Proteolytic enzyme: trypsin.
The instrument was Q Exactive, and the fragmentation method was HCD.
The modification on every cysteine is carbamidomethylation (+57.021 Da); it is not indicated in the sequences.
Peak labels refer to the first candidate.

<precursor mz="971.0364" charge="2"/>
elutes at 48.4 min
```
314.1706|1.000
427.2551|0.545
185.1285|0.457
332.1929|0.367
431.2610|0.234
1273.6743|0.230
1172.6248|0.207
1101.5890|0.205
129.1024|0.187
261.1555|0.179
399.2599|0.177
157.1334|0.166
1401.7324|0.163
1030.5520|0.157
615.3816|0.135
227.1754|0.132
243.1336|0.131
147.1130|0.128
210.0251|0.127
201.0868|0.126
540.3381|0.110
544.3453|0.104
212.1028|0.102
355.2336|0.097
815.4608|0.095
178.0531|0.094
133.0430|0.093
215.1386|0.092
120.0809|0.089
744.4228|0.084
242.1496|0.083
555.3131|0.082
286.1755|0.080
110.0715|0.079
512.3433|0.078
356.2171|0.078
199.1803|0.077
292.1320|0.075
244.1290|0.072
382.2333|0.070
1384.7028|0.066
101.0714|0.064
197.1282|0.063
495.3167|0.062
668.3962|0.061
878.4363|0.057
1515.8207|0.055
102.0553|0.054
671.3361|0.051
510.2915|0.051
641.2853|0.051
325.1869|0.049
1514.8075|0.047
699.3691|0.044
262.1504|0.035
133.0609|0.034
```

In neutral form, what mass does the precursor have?
From (m/z − 1.00728) × 2 we get 1940.058 Da.

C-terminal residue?
K (lysine).

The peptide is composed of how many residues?
Number of residues: 19.

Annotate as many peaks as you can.
- 147.1130: y1 +K
- 261.1555: y2 +N
- 332.1929: y3 +A
- 431.2610: y4 +V
- 544.3453: y5 +L
- 615.3816: y6 +A
- 744.4228: y7 +E
- 815.4608: y8 +A
- 1030.5520: y10 +SQ
- 1101.5890: y11 +A
- 1172.6248: y12 +A
- 1273.6743: y13 +T
- 1401.7324: y14 +Q
- 1514.8075: y15 +L
- 185.1285: b2 +LA
- 314.1706: b3 +E
- 427.2551: b4 +L
- 540.3381: b5 +L
- 668.3962: b6 +Q
- 129.1024: y1-H2O
- 244.1290: y2-NH3
- 1384.7028: y14-NH3
- 157.1334: a2
- 286.1755: a3
- 399.2599: a4
- 512.3433: a5
- 199.1803: int(LL-CO)
- 201.0868: int(AE)
- 215.1386: int(EL-CO)
- 227.1754: int(LL)
- 242.1496: int(LQ)
- 243.1336: int(EL)
- 355.2336: int(LLQ)
- 356.2171: int(ELL)
- 101.0714: immonium Q
- 102.0553: immonium E
- 1515.8207: y15 iso1

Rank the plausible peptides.
LAELLQTAASQAEALVANK
Confidence: very strong
Other possibilities: none

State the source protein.
Uncharacterized protein (BOX15_Mlig008774g1, A0A267G2B0), residues 539 to 557; number of other genes with the same peptide: 1.